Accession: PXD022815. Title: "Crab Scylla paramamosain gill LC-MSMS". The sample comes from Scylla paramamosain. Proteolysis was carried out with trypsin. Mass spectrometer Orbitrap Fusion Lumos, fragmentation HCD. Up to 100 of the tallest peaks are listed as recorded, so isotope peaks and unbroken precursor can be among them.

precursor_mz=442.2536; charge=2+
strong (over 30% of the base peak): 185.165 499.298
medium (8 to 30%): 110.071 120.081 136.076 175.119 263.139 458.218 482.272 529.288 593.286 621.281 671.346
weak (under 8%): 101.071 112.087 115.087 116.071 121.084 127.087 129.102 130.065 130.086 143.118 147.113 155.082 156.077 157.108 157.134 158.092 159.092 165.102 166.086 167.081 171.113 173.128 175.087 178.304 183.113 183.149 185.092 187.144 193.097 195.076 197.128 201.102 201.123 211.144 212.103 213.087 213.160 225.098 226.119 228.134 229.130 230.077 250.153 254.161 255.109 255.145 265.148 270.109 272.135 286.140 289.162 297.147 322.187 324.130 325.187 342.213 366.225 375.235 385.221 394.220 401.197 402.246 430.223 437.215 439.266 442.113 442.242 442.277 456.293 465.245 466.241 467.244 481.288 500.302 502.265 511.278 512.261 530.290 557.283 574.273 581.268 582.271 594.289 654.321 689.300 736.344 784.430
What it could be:
1) VIGDPLNR | 0.99
Mods: none
Monoisotopic mass: 882.4923 Da
Protein match: formyltetrahydrofolate dehydrogenase (O3P69_018098, A0AAW0THQ8)
Position in protein: 786-793
Organism: Scylla paramamosain
Peptide ends: one end was not made by the enzyme
Order not fixed by the main ion series: G3-D4
Fragment ions: [(112.09, "immonium R-NH3"), (143.12, "int. IG-CO"), (157.11, "y1-H2O+"), (158.09, "y1-NH3+"), (171.11, "int. IG"), (175.12, "y1+"), (183.15, "int. PL-CO"), (185.09, "int. DP-CO"), (185.17, "a2+"), (211.14, "int. PL"), (213.09, "int. DP"), (213.16, "b2+"), (228.13, "int. LN"), (250.15, "y4++"), (270.11, "int. GDP"), (272.14, "y2-NH3+"), (286.14, "int. IGD"), (289.16, "y2+"), (325.19, "int. PLN"), (385.22, "y3-NH3+"), (402.25, "y3+"), (481.29, "y4-H2O+"), (482.27, "y4-NH3+"), (499.30, "y4+"), (500.30, "y4+ isotope"), (654.32, "y6-NH3+"), (671.35, "y6+"), (784.43, "y7+")]